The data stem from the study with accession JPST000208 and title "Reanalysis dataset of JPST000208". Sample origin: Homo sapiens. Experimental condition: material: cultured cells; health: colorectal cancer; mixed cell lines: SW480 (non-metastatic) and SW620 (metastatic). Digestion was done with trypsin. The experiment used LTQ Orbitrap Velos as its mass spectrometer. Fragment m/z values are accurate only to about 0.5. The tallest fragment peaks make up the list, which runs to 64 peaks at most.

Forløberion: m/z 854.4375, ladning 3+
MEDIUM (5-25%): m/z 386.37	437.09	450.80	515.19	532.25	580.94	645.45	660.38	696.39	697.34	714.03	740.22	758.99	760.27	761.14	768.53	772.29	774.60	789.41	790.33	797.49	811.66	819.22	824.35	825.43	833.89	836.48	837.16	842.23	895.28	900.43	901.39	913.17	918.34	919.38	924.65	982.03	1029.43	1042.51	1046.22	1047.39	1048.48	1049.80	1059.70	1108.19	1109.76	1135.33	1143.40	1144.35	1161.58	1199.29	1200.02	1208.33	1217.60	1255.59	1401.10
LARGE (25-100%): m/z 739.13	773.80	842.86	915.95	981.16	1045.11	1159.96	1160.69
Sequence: ELTEKLQAETEELEEEKSGLQK - almost certain
PTMs: none
Molecular formula: C108H181N27O44
Calculated mass: 2560.2756 Da
Error: +5.9 ppm
Bonds covered: 15 of 21
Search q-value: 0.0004
Protein: Fos-related antigen 2 (FOSL2, P15408)
Species: Homo sapiens
Precursor neutral mass: 2560.291 Da
Residues whose order the peaks leave open: Q7-E9, T10-E11, S18-L20, Q21-K22
Assigned peaks:
  532.25 y5
  580.94 y10(2+)
  645.45 y11(2+)
  660.38 y6
  696.39 b6-H2O
  697.34 b6-NH3 or y18(3+)
  760.27 y13(2+)
  773.80 y20(3+)
  789.41 y7
  811.66 y21(3+)
  824.35 b7-H2O
  825.43 b7-H2O isotope
  900.43 y8-H2O
  901.39 y8-NH3
  918.34 y8
  919.38 y8 isotope
  924.65 y16(2+)
  981.16 y17(2+)
  1029.43 y9-H2O
  1042.51 b9
  1045.11 y18(2+)
  1047.39 y9
  1048.48 y9 isotope
  1109.76 y19(2+)
  1144.35 b20(2+)
  1159.96 y20(2+)
  1160.69 y10
  1161.58 y10 isotope
  1199.29 b21-H2O(2+)
  1255.59 b11-NH3